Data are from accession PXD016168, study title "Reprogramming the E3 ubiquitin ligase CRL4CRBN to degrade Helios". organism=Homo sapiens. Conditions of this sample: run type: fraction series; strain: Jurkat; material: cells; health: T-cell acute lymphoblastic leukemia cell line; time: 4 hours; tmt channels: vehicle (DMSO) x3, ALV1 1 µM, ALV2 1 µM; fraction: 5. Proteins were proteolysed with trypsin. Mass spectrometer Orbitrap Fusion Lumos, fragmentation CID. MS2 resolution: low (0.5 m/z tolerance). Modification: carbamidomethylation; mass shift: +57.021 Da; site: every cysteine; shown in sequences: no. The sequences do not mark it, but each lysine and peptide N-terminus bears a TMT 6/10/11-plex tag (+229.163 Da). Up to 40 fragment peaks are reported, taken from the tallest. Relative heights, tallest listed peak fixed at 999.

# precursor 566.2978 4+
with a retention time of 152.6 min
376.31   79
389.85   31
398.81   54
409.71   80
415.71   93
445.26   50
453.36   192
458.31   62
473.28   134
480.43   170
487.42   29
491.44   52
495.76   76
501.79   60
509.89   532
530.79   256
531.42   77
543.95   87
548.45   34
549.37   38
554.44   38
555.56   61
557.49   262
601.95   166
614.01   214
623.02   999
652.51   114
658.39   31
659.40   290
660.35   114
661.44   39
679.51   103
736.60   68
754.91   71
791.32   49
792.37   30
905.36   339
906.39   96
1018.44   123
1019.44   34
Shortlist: {"WDEMNILATYHPADK": "near certain"}
Chemical formula: C97[13C]8H158N22[15N]2O29S; Mass error: +2.9 ppm; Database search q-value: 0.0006
Interpreted peaks: 376.31 [y1] | 659.40 [y4] | 398.81 [y5²⁺] | 480.43 [y6²⁺] | 530.79 [y7²⁺] | 623.02 [y9²⁺] | 415.71 [y9³⁺] | 679.51 [y10²⁺] | 736.60 [y11²⁺] | 791.32 [b4] | 905.36 [b5] | 1018.44 [b6] | 509.89 [b6²⁺] | 601.95 [b8²⁺] | 652.51 [b9²⁺] | 473.28 [y2-H2O] | 614.01 [y9-H2O²⁺] | 453.36 [y10³⁺ or b5²⁺] | 557.49 [b7-H2O²⁺ or y8-H2O²⁺] | 792.37 [b4 iso1] | 906.39 [b5 iso1] | 1019.44 [b6 iso1]